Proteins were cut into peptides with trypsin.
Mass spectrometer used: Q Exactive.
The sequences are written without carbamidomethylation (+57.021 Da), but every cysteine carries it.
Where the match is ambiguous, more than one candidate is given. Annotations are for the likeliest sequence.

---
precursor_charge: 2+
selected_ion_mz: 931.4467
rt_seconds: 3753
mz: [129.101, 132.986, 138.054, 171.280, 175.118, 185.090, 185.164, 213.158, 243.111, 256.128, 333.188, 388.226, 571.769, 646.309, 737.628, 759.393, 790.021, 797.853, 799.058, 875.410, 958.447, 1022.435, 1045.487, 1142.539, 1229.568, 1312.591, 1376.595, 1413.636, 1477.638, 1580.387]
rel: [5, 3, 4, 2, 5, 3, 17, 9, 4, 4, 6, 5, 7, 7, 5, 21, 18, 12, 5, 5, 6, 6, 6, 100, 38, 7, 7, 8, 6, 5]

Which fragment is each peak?
y1 175.118
y3 388.226
y5 646.309
y6 759.393
y9 1045.487
y10 1142.539
y10 2+ 571.769
y11 1229.568
y12 1376.595
y13 1477.638
b2 213.158
a2 185.164
internal SP 185.090

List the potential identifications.
#1 IVATTM[Oxidation]SPGNDIEENVR, probability 99%

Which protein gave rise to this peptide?
Rab5 (MEDL_33987, A0A8S3SR47), residues 182 to 198.

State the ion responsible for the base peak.
The ion y10 gives the peak at m/z 1142.539; it corresponds to the last 10 residues (PGNDIEENVR), charge 1+.

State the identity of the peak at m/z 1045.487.
The signal at m/z 1045.487 is annotated y9: the last 9 residues (GNDIEENVR), charge 1+.

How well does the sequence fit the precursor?
A theoretical m/z of 931.4516 puts the error at -5.3 ppm.